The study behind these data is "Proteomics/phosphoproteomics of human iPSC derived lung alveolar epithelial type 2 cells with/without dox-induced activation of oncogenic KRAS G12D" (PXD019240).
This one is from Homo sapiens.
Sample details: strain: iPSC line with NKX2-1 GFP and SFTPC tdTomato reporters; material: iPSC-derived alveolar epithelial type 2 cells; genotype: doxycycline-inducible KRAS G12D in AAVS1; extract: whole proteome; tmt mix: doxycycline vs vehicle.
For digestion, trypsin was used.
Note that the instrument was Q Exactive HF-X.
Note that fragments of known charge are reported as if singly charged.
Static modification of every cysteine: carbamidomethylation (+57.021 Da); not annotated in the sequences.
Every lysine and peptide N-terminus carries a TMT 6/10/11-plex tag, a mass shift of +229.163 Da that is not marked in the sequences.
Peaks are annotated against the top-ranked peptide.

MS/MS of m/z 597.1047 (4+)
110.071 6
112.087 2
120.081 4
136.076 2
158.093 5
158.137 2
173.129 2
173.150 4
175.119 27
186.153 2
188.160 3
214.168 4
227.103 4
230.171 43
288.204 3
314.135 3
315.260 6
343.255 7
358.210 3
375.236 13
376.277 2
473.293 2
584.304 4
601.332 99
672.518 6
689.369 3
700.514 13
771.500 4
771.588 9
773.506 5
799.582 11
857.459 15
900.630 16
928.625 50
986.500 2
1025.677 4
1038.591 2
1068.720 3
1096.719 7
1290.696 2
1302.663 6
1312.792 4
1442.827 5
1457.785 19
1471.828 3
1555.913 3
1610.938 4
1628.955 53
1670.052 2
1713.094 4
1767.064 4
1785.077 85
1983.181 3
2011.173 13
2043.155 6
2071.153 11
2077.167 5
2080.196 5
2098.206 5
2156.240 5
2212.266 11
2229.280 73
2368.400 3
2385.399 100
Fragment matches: 175.119 is y1; 288.204 is y2; 375.236 is y3; 601.332 is y5; 1457.785 is y11; 2043.155 is y14; 343.255 is b1; 700.514 is b2; 799.582 is b3; 928.625 is b4; 1025.677 is b5; 1096.719 is b6; 1312.792 is b8; 1670.052 is b9; 1785.077 is b10; 2011.173 is b12; 2098.206 is b13; 158.093 is y1-NH3; 358.210 is y3-NH3; 584.304 is y5-NH3; 1767.064 is b10-H2O; 2080.196 is b13-H2O; 315.260 is a1; 672.518 is a2; 771.588 is a3; 900.630 is a4; 1068.720 is a6; 1983.181 is a12; 2385.399 is precursor; 227.103 is internal EP; 314.135 is internal PES; 473.293 is internal KD; 689.369 is internal SEKD; 857.459 is internal PASEKD; 112.087 is immonium R-NH3; 230.171 is whole tag
First choice: IKVEPASEKDPESLR (almost certain)
Chemical formula: C97[13C]12H184N23[15N]3O32
Monoisotopic mass: 2384.3884 Da
Error: +0.6 ppm
Intensity explained: 72%
Bond coverage: 12 of 14
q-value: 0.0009
Source protein: ETS translocation variant 3 (ETV3, P41162)
Location: 380-394
Precursor neutral mass: 2384.390 Da
Residues whose order the peaks leave open: S7-E8, P11-E12